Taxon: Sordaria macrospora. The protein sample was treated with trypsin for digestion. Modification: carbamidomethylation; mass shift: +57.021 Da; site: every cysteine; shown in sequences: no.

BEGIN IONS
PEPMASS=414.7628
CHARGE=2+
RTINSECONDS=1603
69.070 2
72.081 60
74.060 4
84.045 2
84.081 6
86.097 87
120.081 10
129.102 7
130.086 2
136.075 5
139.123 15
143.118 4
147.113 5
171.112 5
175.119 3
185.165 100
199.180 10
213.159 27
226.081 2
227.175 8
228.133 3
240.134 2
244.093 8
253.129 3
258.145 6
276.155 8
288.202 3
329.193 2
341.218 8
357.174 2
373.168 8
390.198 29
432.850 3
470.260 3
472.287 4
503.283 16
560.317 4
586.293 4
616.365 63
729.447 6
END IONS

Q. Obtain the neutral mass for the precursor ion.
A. M = (m/z − 1.00728) × 2 = 827.511 Da.

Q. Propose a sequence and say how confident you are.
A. VILINEK
Confidence: very high, 99%

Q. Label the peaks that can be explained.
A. a2 (185.165), immonium L/I (86.097), y5 (616.365), immonium V (72.081), y3 (390.198), b2 (213.159), y4 (503.283), internal IL-CO (199.180), y3-NH3 (373.168), internal IL (227.175), y2 (276.155), internal NE (244.093), internal LIN (341.218), y1-H2O (129.102), immonium K-NH3 (84.081), y6 (729.447), y2-H2O (258.145), y1 (147.113), internal IN (228.133), internal LINE (470.260), internal INE (357.174), y1-NH3 (130.086), immonium E-H2O (84.045), internal NE-H2O (226.081)

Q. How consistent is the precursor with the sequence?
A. Referenced to the computed m/z of 414.7631, the error is -0.7 ppm.

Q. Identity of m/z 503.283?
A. The peak at m/z 503.283 comes from y4, that is, the last 4 residues (INEK), charge 1+.